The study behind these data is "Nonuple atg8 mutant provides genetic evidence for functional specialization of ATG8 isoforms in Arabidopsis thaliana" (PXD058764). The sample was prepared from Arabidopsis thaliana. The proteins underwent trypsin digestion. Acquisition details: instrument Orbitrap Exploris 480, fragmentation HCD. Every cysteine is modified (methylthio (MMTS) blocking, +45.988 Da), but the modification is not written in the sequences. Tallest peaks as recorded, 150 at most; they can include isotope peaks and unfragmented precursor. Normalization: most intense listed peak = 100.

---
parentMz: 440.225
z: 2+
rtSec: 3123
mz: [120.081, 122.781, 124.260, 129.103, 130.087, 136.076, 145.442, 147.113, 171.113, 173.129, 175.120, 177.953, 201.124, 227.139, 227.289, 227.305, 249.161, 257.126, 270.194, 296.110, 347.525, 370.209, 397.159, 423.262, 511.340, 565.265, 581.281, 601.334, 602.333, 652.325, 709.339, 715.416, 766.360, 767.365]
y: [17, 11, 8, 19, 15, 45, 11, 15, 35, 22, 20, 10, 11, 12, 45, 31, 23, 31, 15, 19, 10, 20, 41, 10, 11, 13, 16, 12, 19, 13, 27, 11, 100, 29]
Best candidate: LGGAAITCK
Reliability: secure, 99%
Mods: only the fixed ones; Intensity explained: 49%; Stretches of unproven order: G3-A4
Peak labels: y1-H2O = 129.103, y1-NH3 = 130.087, y1 = 147.113, b2 = 171.113, int. GGAA = 257.126, y2 = 296.110, b5 = 370.209, y3 = 397.159, y5 = 581.281, y7 = 709.339, y8 = 766.360, y8 13C = 767.365